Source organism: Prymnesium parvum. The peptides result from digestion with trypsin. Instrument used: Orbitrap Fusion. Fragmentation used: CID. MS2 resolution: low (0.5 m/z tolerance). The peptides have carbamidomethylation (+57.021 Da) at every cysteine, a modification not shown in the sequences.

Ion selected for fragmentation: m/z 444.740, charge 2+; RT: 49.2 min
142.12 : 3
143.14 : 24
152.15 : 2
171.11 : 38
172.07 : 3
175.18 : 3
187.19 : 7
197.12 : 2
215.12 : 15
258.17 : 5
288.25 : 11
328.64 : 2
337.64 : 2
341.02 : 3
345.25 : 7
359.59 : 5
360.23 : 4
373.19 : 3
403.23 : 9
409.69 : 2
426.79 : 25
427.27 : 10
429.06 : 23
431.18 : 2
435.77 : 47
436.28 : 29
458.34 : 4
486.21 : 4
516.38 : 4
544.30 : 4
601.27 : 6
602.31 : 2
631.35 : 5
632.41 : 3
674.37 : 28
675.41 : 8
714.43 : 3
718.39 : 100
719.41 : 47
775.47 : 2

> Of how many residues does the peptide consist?
Residues: 8.

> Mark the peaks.
175.18	y1
288.25	y2
403.23	y3
516.38	y4
631.35	y5
718.39	y6
171.11	b2
258.17	b3
373.19	b4
486.21	b5
601.27	b6
714.43	b7
143.14	a2
345.25	a4
458.34	a5
435.77	p-H2O++
602.31	b6 M+1
719.41	y6 M+1

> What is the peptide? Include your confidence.
AVSDLDLR
Reliability: 0.99

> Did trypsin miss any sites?
It has none.

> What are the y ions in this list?
y1, y2, y3, y4, y5 and y6.

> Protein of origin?
EF-hand domain-containing protein (AB1Y20_020672, A0AB34JY38), residues 301 to 308.